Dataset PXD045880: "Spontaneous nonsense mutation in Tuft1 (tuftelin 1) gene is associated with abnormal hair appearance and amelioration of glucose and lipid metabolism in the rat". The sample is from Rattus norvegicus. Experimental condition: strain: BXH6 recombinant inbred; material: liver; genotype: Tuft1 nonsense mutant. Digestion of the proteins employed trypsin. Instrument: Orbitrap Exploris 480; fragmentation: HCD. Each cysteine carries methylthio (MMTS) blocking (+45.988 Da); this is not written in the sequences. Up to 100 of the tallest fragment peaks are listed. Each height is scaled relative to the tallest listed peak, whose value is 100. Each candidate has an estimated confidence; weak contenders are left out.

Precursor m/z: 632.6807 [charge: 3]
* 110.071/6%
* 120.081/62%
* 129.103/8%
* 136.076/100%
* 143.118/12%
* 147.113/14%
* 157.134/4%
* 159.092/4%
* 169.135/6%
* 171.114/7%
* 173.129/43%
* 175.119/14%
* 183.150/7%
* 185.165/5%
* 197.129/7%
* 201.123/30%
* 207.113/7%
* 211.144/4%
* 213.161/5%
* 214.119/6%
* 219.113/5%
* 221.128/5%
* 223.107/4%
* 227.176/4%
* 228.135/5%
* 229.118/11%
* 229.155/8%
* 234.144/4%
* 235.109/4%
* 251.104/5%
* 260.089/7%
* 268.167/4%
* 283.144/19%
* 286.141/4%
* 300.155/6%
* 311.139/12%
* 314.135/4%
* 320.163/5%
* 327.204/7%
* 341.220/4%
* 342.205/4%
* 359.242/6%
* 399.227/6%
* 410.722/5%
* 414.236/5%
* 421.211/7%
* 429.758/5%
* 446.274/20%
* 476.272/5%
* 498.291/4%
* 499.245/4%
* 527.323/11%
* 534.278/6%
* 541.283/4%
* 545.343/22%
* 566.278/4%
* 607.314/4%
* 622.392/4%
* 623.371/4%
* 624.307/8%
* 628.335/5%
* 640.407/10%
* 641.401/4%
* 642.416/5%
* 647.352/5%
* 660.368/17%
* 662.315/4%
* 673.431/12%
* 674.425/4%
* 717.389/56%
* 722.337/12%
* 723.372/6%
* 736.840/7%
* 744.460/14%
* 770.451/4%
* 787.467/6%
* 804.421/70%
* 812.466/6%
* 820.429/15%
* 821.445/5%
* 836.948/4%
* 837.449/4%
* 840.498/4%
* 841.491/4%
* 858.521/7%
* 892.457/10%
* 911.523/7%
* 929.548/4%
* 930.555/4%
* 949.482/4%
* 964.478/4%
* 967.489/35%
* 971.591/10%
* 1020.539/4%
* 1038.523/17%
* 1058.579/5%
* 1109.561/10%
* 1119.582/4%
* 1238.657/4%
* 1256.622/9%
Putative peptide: TVVNLLFAAYSGDVSALR (0.99)
Modifications: none; Formula: C86H138N22O26; Matched intensity: 62%; Neutral mass: 1895.020 Da; Order not shown by the fragments: T1-V2, V3-N4, A16-L17
Peak identities:
- imm(Y), 136.076
- y8, 804.421
- imm(F), 120.081
- y7, 717.389
- a2, 173.129
- y9, 967.489
- b2, 201.123
- y5, 545.343
- y4, 446.274
- y6, 660.368
- y10, 1038.523
- y1, 175.119
- b5, 527.323
- b6, 640.407
- y11, 1109.561
- y12, 1256.622
- b8, 858.521
- internal-AY-28, 207.113
- internal-VNL, 327.204
- internal-SGD, 260.089
- b9-18, 911.523
- internal-VN, 214.119
- y3, 359.242
- b7, 787.467
- internal-NL, 228.135
- internal-YS, 251.104
- b4, 414.236
- internal-FA, 219.113
- internal-NLL, 341.220
- b9 iso1, 930.555
- internal-YS-28, 223.107
- b8-17, 841.491
- internal-AY, 235.109
- b6-17, 623.371
- b8-18, 840.498
- y9-18, 949.482
- b6-18, 622.392
- internal-LL, 227.176
- b7-17, 770.451
- b9, 929.548